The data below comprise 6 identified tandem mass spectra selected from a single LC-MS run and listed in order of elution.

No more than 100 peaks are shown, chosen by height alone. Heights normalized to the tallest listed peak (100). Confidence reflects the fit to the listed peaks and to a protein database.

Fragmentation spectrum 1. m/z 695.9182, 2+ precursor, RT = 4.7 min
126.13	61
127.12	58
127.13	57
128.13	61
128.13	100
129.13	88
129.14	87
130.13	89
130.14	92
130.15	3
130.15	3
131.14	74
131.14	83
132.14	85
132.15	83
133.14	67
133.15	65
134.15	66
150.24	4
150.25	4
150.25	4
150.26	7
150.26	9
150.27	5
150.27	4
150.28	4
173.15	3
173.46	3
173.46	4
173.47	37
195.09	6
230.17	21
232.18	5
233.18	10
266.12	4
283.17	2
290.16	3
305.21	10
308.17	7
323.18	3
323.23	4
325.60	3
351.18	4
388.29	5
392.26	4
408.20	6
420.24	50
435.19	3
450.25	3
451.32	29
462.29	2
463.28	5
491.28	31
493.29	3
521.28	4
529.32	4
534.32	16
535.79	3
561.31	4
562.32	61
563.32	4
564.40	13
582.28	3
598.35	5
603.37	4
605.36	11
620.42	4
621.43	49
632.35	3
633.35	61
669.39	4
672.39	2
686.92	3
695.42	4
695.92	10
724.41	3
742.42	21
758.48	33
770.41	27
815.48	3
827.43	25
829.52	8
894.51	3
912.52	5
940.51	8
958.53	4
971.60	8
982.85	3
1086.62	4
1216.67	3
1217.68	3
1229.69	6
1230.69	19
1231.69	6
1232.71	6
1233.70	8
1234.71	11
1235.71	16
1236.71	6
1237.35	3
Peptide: [+304.2054]-DAAAHGLK[+304.2054]
Match probability: 99%
Elemental formula: C47[13C]14H103N17[15N]2O17; Organism: Saccharomyces cerevisiae; Observed mass: 1389.822 Da
Fragment assignments: 266.12 int. AHG, 305.21 whole tag, 308.17 int. HGL, 351.18 int. AAAH, 420.24 b1, 451.32 y1, 463.28 a2, 491.28 b2, 534.32 a3, 562.32 b3, 563.32 b3 isotope, 564.40 y2, 605.36 a4, 621.43 y3, 633.35 b4, 686.92 p-H2O^2+, 695.92 p^2+, 742.42 a5, 758.48 y4, 770.41 b5, 827.43 b6, 829.52 y5, 912.52 a7, 940.51 b7, 971.60 y7

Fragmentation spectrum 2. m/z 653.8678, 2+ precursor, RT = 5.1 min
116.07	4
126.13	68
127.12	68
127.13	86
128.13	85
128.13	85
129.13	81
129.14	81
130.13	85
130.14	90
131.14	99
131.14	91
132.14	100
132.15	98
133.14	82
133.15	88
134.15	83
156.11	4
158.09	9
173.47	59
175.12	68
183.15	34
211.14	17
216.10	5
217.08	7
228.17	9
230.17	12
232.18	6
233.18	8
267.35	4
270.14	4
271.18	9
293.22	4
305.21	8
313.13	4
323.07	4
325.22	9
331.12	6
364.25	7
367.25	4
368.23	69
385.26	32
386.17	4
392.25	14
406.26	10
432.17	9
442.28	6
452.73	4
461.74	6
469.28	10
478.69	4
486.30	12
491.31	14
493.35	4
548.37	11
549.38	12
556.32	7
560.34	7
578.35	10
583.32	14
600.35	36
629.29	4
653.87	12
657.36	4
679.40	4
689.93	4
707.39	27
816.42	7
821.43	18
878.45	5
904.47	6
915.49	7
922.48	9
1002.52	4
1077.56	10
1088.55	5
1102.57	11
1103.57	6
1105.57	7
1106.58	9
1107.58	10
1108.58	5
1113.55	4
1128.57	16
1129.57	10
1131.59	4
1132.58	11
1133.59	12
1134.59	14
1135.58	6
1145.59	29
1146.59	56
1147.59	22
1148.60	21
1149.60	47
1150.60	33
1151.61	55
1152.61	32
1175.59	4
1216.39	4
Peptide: [+304.2054]-SVSENTPIR
Match probability: 99%
Elemental formula: C48[13C]7H95N16[15N]O19; Organism: Saccharomyces cerevisiae; Observed mass: 1305.721 Da
Fragment assignments: 158.09 y1-NH3, 175.12 y1, 271.18 y2-NH3, 305.21 whole tag, 331.12 int. SEN, 364.25 a1, 367.25 y3-H2O, 368.23 y3-NH3, 385.26 y3, 392.25 b1, 432.17 int. SENT, 469.28 y4-NH3, 486.30 y4, 491.31 b2, 560.34 b3-H2O, 578.35 b3, 583.32 y5-NH3, 600.35 y5, 653.87 p^2+, 679.40 a4, 707.39 b4, 816.42 y7, 821.43 b5, 904.47 b6-H2O, 915.49 y8, 922.48 b6

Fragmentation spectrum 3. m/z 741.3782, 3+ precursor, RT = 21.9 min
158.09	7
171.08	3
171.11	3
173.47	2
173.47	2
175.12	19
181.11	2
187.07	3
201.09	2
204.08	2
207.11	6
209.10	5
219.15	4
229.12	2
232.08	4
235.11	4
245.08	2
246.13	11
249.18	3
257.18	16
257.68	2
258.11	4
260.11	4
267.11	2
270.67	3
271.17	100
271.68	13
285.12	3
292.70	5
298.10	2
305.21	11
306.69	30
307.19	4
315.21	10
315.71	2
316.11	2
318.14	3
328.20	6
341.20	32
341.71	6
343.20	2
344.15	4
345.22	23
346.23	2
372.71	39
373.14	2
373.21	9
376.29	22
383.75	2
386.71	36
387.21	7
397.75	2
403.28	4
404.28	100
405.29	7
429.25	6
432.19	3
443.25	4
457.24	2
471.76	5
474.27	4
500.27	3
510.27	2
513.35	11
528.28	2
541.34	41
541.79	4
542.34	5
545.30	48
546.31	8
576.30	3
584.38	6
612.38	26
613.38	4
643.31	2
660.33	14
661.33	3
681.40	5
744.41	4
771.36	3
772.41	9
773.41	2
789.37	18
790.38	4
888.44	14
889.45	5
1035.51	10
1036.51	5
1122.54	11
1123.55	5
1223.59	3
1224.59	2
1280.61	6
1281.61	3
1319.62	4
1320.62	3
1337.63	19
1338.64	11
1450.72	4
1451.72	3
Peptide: [+304.2054]-VHAC[+57.0215]IGGTSFVEDAEGLR
Match probability: 99%
Elemental formula: C88[13C]7H152N27[15N]O31S; Organism: Saccharomyces cerevisiae; Observed mass: 2221.113 Da
Fragment assignments: 158.09 y1-NH3, 171.11 int. IG, 175.12 y1, 181.11 int. HA-CO, 187.07 int. DA, 201.09 int. AE, 204.08 int. AC[+57.0215]-CO, 207.11 int. SF-CO, 209.10 int. HA, 229.12 int. VE, 232.08 int. AC[+57.0215], 235.11 int. SF, 245.08 int. ED, 258.11 int. AEG, 271.17 b2^2+, 271.68 b2^2+ isotope, 298.10 int. EDA-H2O, 305.21 whole tag, 306.69 b3^2+, 307.19 b3^2+ isotope, 316.11 int. EDA, 328.20 y3-NH3, 344.15 int. VED, 345.22 y3, 346.23 y3 isotope, 373.14 int. DAEG, 376.29 a1, 386.71 b4^2+, 387.21 b4^2+ isotope, 404.28 b1, 405.29 b1 isotope, 443.25 b5^2+, 457.24 y4-NH3, 471.76 b6^2+, 474.27 y4, 500.27 b7^2+, 513.35 a2, 528.28 y5-NH3, 541.34 b2, 541.79 b8-H2O^2+, 542.34 b2 isotope, 545.30 y5, 546.31 y5 isotope, 584.38 a3, 612.38 b3, 613.38 b3 isotope, 643.31 y6-NH3, 660.33 y6, 661.33 y6 isotope, 744.41 a4, 771.36 y7-H2O, 772.41 b4, 773.41 b4 isotope, 789.37 y7, 790.38 y7 isotope, 888.44 y8, 889.45 y8 isotope, 1035.51 y9, 1036.51 y9 isotope, 1122.54 y10, 1123.55 y10 isotope, 1223.59 y11, 1224.59 y11 isotope, 1280.61 y12, 1281.61 y12 isotope, 1319.62 y13-H2O, 1320.62 y13-H2O isotope, 1337.63 y13, 1338.64 y13 isotope, 1450.72 y14, 1451.72 y14 isotope

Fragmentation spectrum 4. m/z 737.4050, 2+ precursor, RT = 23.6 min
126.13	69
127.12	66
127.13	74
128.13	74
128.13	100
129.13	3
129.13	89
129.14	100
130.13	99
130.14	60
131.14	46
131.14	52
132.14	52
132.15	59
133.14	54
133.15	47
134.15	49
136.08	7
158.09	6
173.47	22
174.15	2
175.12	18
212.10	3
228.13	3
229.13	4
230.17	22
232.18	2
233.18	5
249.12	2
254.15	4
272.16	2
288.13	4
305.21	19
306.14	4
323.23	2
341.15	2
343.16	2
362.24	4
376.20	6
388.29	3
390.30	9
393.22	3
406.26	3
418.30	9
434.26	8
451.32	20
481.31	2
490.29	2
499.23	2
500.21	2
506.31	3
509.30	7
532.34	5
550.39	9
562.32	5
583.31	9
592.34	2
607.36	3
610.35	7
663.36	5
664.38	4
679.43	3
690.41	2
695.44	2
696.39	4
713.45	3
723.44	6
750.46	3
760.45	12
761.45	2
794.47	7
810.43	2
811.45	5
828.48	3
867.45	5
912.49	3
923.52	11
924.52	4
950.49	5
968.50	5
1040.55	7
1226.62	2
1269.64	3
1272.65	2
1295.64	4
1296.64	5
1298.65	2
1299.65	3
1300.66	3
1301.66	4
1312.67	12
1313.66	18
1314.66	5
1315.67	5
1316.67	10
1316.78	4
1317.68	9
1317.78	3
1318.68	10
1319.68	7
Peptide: [+304.2054]-EQTFGTLFAR
Match probability: 90%
Elemental formula: C60[13C]7H104N17[15N]O19; Observed mass: 1472.795 Da
Fragment assignments: 158.09 y1-NH3, 175.12 y1, 229.13 y2-NH3, 305.21 whole tag, 376.20 y3-NH3, 393.22 y3, 406.26 a1, 434.26 b1, 506.31 y4, 562.32 b2, 607.36 y5, 663.36 b3, 664.38 y6, 810.43 b4, 811.45 y7, 867.45 b5, 912.49 y8, 950.49 b6-H2O, 968.50 b6, 1040.55 y9

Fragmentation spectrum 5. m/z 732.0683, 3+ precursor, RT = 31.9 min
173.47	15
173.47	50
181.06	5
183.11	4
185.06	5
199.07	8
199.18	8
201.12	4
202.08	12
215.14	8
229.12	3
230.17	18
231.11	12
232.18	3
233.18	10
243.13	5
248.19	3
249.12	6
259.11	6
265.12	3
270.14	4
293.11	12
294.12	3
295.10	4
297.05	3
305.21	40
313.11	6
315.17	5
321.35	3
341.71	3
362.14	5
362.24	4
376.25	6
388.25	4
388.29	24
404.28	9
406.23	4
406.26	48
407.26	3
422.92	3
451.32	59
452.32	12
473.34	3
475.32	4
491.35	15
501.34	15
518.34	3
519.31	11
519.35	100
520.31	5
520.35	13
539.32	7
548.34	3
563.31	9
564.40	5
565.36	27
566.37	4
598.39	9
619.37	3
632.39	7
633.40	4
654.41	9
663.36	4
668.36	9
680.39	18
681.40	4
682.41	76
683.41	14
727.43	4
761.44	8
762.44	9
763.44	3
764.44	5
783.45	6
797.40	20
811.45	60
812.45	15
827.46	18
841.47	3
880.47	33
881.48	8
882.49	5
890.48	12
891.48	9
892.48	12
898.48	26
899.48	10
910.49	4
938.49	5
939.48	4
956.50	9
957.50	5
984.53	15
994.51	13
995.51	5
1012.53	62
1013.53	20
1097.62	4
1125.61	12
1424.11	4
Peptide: [+304.2054]-TIYESNLIEFDNK[+304.2054]
Match probability: 99%
Elemental formula: C85[13C]14H156N22[15N]2O31; Organism: Saccharomyces cerevisiae; Observed mass: 2193.183 Da
Fragment assignments: 202.08 int. SN, 215.14 int. IE-CO, 243.13 int. IE, 265.12 int. YE-CO, 293.11 int. YE, 294.12 int. YE isotope, 305.21 whole tag, 315.17 int. SNL, 406.26 b1, 407.26 b1 isotope, 451.32 y1, 452.32 y1 isotope, 491.35 a2, 501.34 b2-H2O, 519.35 b2, 520.35 b2 isotope, 548.34 y2-NH3, 565.36 y2, 566.37 y2 isotope, 654.41 a3, 663.36 y3-NH3, 680.39 y3, 681.40 y3 isotope, 682.41 b3, 683.41 b3 isotope, 783.45 a4, 811.45 b4, 812.45 b4 isotope, 827.46 y4, 880.47 b5-H2O, 881.48 b5-H2O isotope, 882.49 b5-H2O 2nd isotope, 898.48 b5, 899.48 b5 isotope, 938.49 y5-H2O, 939.48 y5-NH3, 956.50 y5, 957.50 y5 isotope, 984.53 a6, 994.51 b6-H2O, 995.51 b6-H2O isotope, 1012.53 b6, 1013.53 b6 isotope, 1097.62 a7, 1125.61 b7

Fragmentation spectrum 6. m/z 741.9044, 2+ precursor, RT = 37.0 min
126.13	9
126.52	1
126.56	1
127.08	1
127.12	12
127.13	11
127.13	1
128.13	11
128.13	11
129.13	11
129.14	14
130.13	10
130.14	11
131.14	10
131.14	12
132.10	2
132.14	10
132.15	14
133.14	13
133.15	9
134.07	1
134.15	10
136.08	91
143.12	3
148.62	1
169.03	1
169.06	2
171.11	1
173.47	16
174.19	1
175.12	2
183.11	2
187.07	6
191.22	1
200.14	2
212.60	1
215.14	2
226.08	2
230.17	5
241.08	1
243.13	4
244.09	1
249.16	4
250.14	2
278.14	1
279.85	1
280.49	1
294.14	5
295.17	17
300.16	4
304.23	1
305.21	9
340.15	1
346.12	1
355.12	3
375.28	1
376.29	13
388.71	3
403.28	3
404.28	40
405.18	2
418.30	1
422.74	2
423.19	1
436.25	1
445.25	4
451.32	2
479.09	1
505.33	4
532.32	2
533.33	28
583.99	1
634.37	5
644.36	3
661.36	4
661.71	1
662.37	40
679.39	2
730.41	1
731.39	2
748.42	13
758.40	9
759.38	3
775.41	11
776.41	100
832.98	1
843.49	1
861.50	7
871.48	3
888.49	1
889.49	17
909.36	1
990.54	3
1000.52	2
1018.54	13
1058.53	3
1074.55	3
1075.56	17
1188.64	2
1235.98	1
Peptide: [+304.2054]-VEENLEGLYL
Match probability: 99%
Elemental formula: C60[13C]7H107N14[15N]O22; Organism: Saccharomyces cerevisiae; Observed mass: 1481.794 Da
Fragment assignments: 132.10 y1, 136.08 imm(Y), 143.12 int. GL-CO, 169.06 int. EG-H2O, 171.11 int. GL, 187.07 int. EG, 215.14 int. LE-CO, 226.08 int. EN-H2O, 243.13 int. LE, 244.09 int. EN, 295.17 y2, 300.16 int. LEG, 305.21 whole tag, 376.29 a1, 404.28 b1, 505.33 a2, 533.33 b2, 634.37 a3, 644.36 b3-H2O, 662.37 b3, 748.42 a4, 758.40 b4-H2O, 759.38 b4-NH3, 776.41 b4, 861.50 a5, 871.48 b5-H2O, 889.49 b5, 990.54 a6, 1000.52 b6-H2O, 1018.54 b6, 1058.53 b7-NH3, 1075.56 b7, 1188.64 b8

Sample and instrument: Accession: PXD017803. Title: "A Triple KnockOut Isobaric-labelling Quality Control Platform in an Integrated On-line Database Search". The sample was obtained from Saccharomyces cerevisiae. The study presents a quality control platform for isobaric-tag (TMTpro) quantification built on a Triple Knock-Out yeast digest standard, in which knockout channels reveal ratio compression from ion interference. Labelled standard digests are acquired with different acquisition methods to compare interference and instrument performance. Yeast digests labelled with TMTpro following the SL-TMT protocol; analysed on Orbitrap Fusion/Fusion Lumos by real-time search SPS-MS3 or high-resolution MS2. The sample was digested using trypsin. Fragment ions were generated by HCD.